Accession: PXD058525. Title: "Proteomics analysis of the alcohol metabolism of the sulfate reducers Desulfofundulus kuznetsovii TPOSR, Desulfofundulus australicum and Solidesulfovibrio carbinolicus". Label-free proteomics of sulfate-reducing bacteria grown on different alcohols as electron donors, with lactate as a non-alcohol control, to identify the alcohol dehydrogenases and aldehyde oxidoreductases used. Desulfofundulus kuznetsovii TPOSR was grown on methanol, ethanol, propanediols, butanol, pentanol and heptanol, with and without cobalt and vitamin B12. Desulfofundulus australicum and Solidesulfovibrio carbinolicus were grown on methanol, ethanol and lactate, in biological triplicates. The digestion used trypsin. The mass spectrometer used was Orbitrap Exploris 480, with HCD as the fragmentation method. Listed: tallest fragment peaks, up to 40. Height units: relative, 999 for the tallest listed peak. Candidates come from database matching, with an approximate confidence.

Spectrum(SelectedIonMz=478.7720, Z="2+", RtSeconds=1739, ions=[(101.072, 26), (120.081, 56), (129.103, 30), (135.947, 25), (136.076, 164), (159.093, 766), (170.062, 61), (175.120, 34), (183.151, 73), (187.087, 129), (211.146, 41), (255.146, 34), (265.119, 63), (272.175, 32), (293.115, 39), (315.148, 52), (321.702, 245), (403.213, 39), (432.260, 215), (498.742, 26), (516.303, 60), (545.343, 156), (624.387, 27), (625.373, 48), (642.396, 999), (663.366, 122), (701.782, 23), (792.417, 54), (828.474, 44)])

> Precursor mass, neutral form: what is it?
955.529 Da, which is the difference m/z − 1.00728 multiplied by 2.

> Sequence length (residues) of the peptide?
9 residues.

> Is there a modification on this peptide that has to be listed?
No, none.

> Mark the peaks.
{"175.120": "y1 +R", "432.260": "y4 +GLS", "545.343": "y5 +L", "642.396": "y6 +P", "321.702": "y6++", "828.474": "y7 +W", "315.148": "b3 +GAW", "624.387": "y6-H2O", "625.373": "y6-NH3", "101.072": "a2", "183.151": "int. PL-CO", "211.146": "int. PL", "159.093": "Imm-W"}

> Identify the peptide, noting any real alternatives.
GAWPLGLSR
Confidence in the match: 0.99

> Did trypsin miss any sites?
None were missed.

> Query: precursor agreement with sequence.
The theoretical m/z is 478.7693, which gives an error of +5.7 ppm.